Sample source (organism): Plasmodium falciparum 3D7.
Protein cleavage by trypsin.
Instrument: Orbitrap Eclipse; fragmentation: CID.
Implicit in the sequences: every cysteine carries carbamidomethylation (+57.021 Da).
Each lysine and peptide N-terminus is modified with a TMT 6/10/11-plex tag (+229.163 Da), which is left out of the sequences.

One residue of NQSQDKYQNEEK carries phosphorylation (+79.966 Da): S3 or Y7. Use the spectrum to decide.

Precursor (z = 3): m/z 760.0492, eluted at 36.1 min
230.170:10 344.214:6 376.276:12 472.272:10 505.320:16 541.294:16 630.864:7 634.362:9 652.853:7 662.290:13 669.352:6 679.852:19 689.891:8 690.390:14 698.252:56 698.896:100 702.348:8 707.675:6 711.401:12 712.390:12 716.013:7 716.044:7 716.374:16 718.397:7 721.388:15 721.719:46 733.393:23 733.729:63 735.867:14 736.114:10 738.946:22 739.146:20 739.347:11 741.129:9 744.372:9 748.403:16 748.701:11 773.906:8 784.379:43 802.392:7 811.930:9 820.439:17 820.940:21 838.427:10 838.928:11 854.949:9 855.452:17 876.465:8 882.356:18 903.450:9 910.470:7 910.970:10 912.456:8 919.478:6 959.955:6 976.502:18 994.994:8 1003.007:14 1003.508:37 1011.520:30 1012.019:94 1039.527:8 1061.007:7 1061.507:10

Take y7(2+) at 698.896, y9(2+) at 820.439 and b5 at 882.356: this evidence fits S3 and not Y7. The modification resides on S3; written in full, NQS(ph)QDKYQNEEK.

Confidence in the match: near certain
Peak identities: 230.170 -> tag ion, 344.214 -> b1, 376.276 -> y1, 472.272 -> b2, 505.320 -> y2, 541.294 -> b3-H3PO4, 634.362 -> y3, 652.853 -> b7-H3PO4(2+), 669.352 -> b4-H3PO4, 689.891 -> y7-H2O(2+), 698.896 -> y7(2+), 748.403 -> y4, 773.906 -> b9-H3PO4(2+), 784.379 -> b5-H3PO4, 811.930 -> y9-NH3(2+), 820.439 -> y9(2+), 820.940 -> y9(2+) 13C, 838.427 -> b10-H3PO4(2+), 838.928 -> b10-H3PO4(2+) 13C, 854.949 -> y10-H3PO4(2+), 855.452 -> y10-H3PO4(2+) 13C, 876.465 -> y5, 882.356 -> b5, 1039.527 -> y6